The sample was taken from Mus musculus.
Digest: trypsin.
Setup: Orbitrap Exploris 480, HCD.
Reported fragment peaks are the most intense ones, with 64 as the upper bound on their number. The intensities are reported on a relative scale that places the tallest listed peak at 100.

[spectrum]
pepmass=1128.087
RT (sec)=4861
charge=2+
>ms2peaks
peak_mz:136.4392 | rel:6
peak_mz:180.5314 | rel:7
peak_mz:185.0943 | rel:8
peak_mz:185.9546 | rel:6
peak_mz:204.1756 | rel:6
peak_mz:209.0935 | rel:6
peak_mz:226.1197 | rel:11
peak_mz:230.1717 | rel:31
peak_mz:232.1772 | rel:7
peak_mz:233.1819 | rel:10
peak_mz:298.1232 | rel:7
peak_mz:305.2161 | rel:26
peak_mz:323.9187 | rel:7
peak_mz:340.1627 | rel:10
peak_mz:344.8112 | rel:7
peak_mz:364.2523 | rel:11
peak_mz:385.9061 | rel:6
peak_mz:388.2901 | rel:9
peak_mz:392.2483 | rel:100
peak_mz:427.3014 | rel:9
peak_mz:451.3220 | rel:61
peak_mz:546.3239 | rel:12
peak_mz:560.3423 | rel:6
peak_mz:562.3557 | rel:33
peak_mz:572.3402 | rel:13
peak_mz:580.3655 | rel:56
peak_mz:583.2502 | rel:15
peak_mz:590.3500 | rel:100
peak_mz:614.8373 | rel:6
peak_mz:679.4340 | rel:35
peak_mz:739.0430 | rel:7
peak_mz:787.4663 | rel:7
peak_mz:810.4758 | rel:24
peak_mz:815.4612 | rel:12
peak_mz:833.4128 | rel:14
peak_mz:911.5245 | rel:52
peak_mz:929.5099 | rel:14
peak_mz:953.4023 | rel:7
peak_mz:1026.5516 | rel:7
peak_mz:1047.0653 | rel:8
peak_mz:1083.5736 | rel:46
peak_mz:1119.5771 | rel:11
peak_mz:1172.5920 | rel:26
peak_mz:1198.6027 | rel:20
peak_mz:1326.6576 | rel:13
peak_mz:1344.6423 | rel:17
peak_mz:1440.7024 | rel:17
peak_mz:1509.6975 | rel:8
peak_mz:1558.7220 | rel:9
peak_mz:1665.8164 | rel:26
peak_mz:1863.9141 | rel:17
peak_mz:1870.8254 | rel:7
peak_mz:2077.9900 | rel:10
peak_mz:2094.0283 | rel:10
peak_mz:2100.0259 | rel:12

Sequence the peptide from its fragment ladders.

Given a precursor m/z of 1128.087 and a charge of 2+, the neutral mass equals 2254.159 Da.

For the y series, read from the C-terminus and start from water plus a proton (19.018):
y1 451.3220: +432.3042 = K(+304.21)
y2 580.3655: +129.0435 = E
y3 679.4340: +99.0685 = V
y4 810.4758: +131.0418 = M
y5 911.5245: +101.0487 = T
y6 1026.5516: +115.0271 = D
y7 1083.5736: +57.0220 = G
y8 1198.6027: +115.0291 = D
y9 1326.6576: +128.0549 = Q
y10 1440.7024: +114.0448 = N
y12 1665.8164: +225.1140 = tentatively P + Q, order unknown
y14 1863.9141: +198.0977 = tentatively P + T, order unknown
Gap from the last y ion to MH+: 391.25 = S with the terminal +304.21

b fragments, read from the N-terminus, starting with one proton (1.007):
b1 392.2483: +391.2410 = S with the terminal +304.21
b3 590.3500: +198.1017 = tentatively P + T, order unknown
b5 815.4612: +225.1112 = tentatively P + Q, order unknown
b6 929.5099: +114.0487 = N
b8 1172.5920: +243.0821 = tentatively D + Q, or E + N, or G + W, order unknown
b10 1344.6423: +172.0503 = tentatively D + G, order unknown

So far the sequence reads [TMTpro]-S[198.1017][225.1112]NQDGDTMVEK[TMTpro], with masses in place of the unread parts.

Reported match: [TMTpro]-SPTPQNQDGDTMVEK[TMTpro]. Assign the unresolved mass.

Gap 198.1017 -> PT (198.100)
Gap 225.1112 -> PQ (225.111)
Total: 2254.140 Da calculated, 2254.159 Da from the precursor.

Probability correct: 0.99
What each peak is: y1 = 451.3220 | y2 = 580.3655 | y3 = 679.4340 | y4 = 810.4758 | y5 = 911.5245 | y6 = 1026.5516 | y7 = 1083.5736 | y8 = 1198.6027 | y9 = 1326.6576 | y10 = 1440.7024 | y12 = 1665.8164 | y12²⁺ = 833.4128 | y14 = 1863.9141 | b1 = 392.2483 | b3 = 590.3500 | b5 = 815.4612 | b6 = 929.5099 | b8 = 1172.5920 | b10 = 1344.6423 | b3-H2O = 572.3402 | b12-H2O = 1558.7220 | a1 = 364.2523 | a3 = 562.3557 | a5 = 787.4663 | parent-NH3²⁺ = 1119.5771 | internal PQ = 226.1197 | internal PQN = 340.1627 | internal PQNQD = 583.2502 | whole tag = 305.2161